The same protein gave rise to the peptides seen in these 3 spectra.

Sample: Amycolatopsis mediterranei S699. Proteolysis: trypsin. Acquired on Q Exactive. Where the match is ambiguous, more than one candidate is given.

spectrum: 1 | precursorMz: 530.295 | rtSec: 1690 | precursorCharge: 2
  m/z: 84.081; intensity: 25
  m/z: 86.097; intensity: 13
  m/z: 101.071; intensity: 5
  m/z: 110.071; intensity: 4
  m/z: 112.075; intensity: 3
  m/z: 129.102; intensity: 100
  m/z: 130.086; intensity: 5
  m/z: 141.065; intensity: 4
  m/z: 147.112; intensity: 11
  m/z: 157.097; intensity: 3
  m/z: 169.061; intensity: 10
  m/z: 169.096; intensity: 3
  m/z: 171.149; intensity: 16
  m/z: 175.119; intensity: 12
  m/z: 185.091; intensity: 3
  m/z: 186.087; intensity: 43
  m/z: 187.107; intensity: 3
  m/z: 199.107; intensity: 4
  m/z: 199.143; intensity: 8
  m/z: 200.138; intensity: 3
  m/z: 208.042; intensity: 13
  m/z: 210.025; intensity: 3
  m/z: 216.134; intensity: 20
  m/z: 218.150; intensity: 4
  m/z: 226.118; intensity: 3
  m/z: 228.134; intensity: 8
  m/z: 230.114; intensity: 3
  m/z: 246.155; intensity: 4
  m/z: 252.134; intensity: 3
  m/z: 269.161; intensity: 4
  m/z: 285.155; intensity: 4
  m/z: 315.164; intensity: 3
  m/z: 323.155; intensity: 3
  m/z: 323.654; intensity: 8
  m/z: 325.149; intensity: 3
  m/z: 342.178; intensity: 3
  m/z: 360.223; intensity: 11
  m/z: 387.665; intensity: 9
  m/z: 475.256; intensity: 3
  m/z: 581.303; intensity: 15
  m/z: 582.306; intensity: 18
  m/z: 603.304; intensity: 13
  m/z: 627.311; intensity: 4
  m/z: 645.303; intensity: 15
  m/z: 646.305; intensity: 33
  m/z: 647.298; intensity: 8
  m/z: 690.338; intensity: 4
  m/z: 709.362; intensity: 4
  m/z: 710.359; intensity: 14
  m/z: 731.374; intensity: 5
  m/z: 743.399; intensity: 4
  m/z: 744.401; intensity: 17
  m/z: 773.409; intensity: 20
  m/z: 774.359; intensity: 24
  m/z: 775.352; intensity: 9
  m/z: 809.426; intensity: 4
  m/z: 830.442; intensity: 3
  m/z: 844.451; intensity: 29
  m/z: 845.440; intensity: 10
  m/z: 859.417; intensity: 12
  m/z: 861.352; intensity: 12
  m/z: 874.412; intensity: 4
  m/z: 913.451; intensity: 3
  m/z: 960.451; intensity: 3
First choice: SKAGLGADAAAK
Confidence in the match: confident
Next best: none in contention
Fragment annotation:
mz,ion
84.081,imm K-NH3
86.097,imm L/I
129.102,y1-H2O+
130.086,y1-NH3+
147.112,y1+
199.107,b2-NH3+
200.138,y2-H2O+
216.134,b2+
218.150,y2+
228.134,GLG internal
269.161,b3-H2O+
360.223,y4+
603.304,y7+
773.409,y9+
844.451,y10+

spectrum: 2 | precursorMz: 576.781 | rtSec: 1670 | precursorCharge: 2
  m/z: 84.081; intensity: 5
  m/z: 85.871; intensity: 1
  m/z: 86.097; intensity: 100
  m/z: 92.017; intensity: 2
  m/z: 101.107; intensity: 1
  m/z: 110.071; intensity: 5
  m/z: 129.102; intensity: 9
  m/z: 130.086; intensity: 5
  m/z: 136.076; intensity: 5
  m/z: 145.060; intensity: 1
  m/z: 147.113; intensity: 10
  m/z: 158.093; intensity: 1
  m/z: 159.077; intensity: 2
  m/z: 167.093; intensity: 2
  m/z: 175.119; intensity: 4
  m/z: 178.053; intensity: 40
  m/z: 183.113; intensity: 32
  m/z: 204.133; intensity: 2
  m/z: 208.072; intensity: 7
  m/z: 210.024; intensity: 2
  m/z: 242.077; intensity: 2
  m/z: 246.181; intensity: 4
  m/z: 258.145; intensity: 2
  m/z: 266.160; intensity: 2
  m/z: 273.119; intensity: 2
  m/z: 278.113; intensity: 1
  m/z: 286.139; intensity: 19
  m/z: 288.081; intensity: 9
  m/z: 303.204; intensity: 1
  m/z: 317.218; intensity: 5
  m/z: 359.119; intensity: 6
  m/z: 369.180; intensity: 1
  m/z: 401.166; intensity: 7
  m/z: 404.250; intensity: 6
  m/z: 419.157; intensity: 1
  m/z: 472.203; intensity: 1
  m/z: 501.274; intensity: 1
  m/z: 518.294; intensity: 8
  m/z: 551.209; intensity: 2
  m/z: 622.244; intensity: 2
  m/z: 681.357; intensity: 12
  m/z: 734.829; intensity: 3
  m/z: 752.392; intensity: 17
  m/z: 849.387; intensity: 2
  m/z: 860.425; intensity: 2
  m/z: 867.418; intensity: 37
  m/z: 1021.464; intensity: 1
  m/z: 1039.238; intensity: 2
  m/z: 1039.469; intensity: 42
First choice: ID[Carbamidomethyl]DAYNSAVK
Confidence in the match: fairly confident
Next best: none in contention
Fragment annotation:
mz,ion
84.081,imm K-NH3
86.097,imm L/I
101.107,imm K
129.102,y1-H2O+
130.086,y1-NH3+
136.076,imm Y
147.113,y1+
159.077,SA internal
246.181,y2+
258.145,a2+
273.119,NSA internal
278.113,YN internal
286.139,b2+
288.081,D[Carbamidomethyl]D internal
317.218,y3+
359.119,D[Carbamidomethyl]DA internal
401.166,b3+
404.250,y4+
472.203,b4+
518.294,y5+
681.357,y6+
752.392,y7+
867.418,y8+
1021.464,y9-H2O+
1039.469,y9+

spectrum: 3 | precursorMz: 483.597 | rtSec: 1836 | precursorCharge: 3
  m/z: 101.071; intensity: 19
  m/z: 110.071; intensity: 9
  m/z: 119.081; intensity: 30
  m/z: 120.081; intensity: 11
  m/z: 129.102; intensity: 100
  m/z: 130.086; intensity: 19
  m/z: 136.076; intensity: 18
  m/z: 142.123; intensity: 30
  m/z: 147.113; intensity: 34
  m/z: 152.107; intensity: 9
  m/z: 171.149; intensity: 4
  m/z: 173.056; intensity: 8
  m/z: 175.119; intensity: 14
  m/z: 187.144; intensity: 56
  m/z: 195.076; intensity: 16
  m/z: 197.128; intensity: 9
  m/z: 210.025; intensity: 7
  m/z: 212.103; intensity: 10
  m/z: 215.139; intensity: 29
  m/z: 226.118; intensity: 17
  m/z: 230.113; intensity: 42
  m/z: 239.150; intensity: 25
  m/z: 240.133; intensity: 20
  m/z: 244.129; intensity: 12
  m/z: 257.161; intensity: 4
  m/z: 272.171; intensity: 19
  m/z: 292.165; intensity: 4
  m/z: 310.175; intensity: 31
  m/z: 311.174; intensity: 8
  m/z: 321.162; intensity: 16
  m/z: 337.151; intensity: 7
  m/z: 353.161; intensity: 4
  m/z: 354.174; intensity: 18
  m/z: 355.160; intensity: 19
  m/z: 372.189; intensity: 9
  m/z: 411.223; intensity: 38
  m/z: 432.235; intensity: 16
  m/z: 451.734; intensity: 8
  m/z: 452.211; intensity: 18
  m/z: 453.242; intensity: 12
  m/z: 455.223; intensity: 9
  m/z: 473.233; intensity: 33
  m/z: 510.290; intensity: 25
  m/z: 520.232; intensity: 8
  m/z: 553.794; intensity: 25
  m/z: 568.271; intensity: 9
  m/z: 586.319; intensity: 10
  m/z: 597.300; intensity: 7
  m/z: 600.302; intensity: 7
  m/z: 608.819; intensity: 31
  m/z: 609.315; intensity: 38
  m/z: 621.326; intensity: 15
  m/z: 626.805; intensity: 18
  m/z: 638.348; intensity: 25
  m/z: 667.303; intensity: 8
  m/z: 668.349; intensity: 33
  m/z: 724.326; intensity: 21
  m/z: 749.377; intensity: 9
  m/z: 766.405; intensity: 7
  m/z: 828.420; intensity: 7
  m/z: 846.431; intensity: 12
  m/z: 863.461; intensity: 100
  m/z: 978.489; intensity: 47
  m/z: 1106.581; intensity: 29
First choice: ITQKDPQQVTYK
Confidence in the match: confident
Next best: none in contention
Fragment annotation:
mz,ion
101.071,imm Q
129.102,y1-H2O+
130.086,y1-NH3+
136.076,imm Y
147.113,y1+
187.144,a2+
197.128,b2-H2O+
212.103,TQ-H2O internal
215.139,b2+
226.118,PQ internal
230.113,TQ internal
244.129,KD internal
257.161,QK internal
292.165,y2-H2O+
310.175,y2+
354.174,PQQ internal
372.189,QKD internal
411.223,y3+
432.235,y7++
453.242,PQQV internal
473.233,TQKD internal
510.290,y4+
553.794,y9++
586.319,b5+
608.819,y10-H2O++
609.315,y10-NH3++
621.326,y5-NH3+
638.348,y5+
668.349,y11++
749.377,y6-NH3+
766.405,y6+
846.431,y7-NH3+
863.461,y7+
978.489,y8+
1106.581,y9+

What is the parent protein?
Dipeptide/oligopeptide ABC transporter periplasmic protein (RAM_41245, A0A9R0P5V1).

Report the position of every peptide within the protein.
ITQKDPQQVTYK (114-125), SKAGLGADAAAK (403-414), IDDAYNSAVK (524-533).

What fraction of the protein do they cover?
34 of 594 amino acid residues (6%).